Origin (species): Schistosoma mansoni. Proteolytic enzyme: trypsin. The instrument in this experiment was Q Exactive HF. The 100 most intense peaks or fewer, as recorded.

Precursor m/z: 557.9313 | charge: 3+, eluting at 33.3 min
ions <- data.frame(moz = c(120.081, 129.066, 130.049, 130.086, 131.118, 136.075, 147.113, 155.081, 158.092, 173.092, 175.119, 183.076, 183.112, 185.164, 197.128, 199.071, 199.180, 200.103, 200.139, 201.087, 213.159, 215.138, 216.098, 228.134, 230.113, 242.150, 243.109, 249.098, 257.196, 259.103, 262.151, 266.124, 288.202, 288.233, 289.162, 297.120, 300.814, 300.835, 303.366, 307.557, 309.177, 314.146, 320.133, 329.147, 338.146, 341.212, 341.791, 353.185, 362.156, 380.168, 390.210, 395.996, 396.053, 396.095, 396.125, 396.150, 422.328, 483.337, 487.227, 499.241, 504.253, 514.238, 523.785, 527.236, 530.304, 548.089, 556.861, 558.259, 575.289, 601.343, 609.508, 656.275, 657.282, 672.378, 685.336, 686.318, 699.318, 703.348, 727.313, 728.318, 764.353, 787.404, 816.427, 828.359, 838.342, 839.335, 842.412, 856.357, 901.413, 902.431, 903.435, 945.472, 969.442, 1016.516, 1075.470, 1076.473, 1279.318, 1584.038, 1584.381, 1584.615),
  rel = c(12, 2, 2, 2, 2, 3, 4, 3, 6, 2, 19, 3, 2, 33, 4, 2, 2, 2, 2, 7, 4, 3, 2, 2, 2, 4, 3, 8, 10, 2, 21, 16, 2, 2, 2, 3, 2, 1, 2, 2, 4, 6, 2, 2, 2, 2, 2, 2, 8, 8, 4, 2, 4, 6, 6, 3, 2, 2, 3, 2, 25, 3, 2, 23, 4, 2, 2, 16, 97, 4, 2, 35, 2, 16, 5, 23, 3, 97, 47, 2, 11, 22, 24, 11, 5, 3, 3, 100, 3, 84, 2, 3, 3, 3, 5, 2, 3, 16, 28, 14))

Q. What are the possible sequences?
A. HQNFEAEIQANQSR
Confidence in the match: 99%

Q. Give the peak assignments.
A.
  120.08 imm. F
  158.09 y1-NH3+
  173.09 int EA-CO
  175.12 y1+
  183.08 int EA-H2O
  200.10 int QA
  201.09 int EA
  216.10 int QS
  242.15 int IQ
  243.11 int QN
  249.10 b2-NH3+
  262.15 y2+
  266.12 b2+
  314.15 int QAN
  320.13 b5-NH3++
  362.16 b3-H2O+
  380.17 b3+
  390.21 y3+
  487.23 y4-NH3+
  499.24 a4+
  504.25 y4+
  527.24 b4+
  575.29 y5+
  656.28 b5+
  657.28 b5+ 13C
  685.34 y6-H2O+
  686.32 y6-NH3+
  699.32 a6+
  703.35 y6+
  727.31 b6+
  728.32 b6+ 13C
  816.43 y7+
  828.36 a7+
  838.34 b7-H2O+
  839.34 b7-NH3+
  856.36 b7+
  945.47 y8+
  969.44 b8+
  1016.52 y9+
Looks chimeric with: VIDDAANQLR, 2+, precursor 557.80. Ions: b2+ 213.16, y2+ 288.20, y4+ 530.30, y5+ 601.34, y6+ 672.38, y7+ 787.40, y8+ 902.43